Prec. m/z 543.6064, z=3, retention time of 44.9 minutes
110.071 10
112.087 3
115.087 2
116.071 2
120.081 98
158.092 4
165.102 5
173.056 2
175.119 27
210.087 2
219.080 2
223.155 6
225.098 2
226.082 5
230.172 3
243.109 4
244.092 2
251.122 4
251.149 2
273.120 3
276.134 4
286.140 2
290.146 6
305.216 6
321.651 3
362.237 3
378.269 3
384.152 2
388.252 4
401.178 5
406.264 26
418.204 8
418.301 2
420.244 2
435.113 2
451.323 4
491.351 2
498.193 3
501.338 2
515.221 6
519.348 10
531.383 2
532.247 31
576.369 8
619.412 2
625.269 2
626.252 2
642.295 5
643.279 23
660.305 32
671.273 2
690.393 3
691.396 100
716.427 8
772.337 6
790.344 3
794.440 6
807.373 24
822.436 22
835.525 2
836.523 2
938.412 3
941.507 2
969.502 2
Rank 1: (tmtpro)-TIGDMFQNQDR
ID confidence: very high
Mods: a TMTpro tag on the N-terminus; Theoretical neutral mass: 1627.7949 Da; Error: +1.5 ppm; Explained intensity: 84%; Bond coverage: 10 of 10; Order not fixed by the main ion series: none
Peaks accounted for: 691.40 is b4; 120.08 is imm(F); 660.31 is y5; 532.25 is y4; 175.12 is y1; 406.26 is b1; 807.37 is y6; 643.28 is y5-NH3; 822.44 is b5; 519.35 is b2; 576.37 is b3; 418.20 is y3; 515.22 is y4-NH3; 290.15 is y2; 305.22 is tag ion; 794.44 is a5; 642.30 is y5-H2O; 401.18 is y3-NH3; 158.09 is y1-NH3; 243.11 is int QN; 276.13 is int FQ; 321.65 is y5-H2O^2; 938.41 is y7; 112.09 is imm(R-NH3); 790.34 is y6-NH3; 273.12 is y2-NH3; 378.27 is a1; 173.06 is int GD; 969.50 is b6; 491.35 is a2; 501.34 is b2-H2O; 286.14 is int IGD; 941.51 is a6; 244.09 is int QD

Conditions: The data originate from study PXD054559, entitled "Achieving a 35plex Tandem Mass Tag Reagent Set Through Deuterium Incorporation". The sample derives from Homo sapiens. The sample: material: cells. Protein digestion was performed with trypsin. The fragments were produced by HCD.